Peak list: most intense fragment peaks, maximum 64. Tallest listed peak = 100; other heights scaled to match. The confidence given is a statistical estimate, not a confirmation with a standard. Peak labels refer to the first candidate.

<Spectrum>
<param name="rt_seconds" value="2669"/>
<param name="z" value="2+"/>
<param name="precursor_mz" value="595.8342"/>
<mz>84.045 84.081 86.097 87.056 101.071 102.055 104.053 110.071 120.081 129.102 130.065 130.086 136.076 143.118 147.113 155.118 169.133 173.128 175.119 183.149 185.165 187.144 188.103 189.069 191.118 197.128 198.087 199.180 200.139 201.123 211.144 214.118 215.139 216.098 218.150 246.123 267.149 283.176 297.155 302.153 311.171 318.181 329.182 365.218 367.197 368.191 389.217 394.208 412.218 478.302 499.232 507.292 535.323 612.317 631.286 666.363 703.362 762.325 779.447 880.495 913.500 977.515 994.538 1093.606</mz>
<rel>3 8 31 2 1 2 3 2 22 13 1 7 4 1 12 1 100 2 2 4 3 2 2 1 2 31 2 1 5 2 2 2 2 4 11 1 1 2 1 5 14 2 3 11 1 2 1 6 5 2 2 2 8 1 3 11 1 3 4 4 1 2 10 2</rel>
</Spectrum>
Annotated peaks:
y1 +K: 147.113
y2 +A: 218.150
y3 +F: 365.218
y4 +L: 478.302
y5 +G: 535.323
y6 +M: 666.363
y7 +I: 779.447
y8 +T: 880.495
y9 +N: 994.538
y10 +V: 1093.606
b2 +PV: 197.128
b3 +N: 311.171
b4 +T: 412.218
y1-H2O: 129.102
y1-NH3: 130.086
y2-H2O: 200.139
y2-NH3: 201.123
y9-NH3: 977.515
b4-H2O: 394.208
b5-H2O: 507.292
a2: 169.133
a3: 283.176
int(TI-CO): 187.144
int(NT-CO): 188.103
int(MG): 189.069
int(NT-H2O): 198.087
int(VN): 214.118
int(TI): 215.139
int(NT): 216.098
int(IMG): 302.153
int(GLF): 318.181
int(NTI): 329.182
int(GLFA): 389.217
imm(K-NH3): 84.081
imm(L/I): 86.097
imm(N): 87.056
imm(M): 104.053
imm(F): 120.081
ID: PVNTIMGLFAK (confidence 99%)
Elemental formula: C55H91N13O14S
Calculated mass: 1189.6529 Da
Precursor error: +0.8 ppm
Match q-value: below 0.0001
Protein's organism: Aliivibrio salmonicida
Neutral mass: 1189.654 Da

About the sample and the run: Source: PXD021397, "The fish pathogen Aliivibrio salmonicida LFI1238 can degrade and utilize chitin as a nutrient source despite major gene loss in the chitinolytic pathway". The sample originates from Aliivibrio salmonicida LFI1238. Conditions of this sample: strain: LFI1238; medium: minimal medium with 1% beta-chitin as sole carbon source; time: mid-exponential phase. Digestion was done with trypsin. MS2 spectra: HCD, acquired on Q Exactive.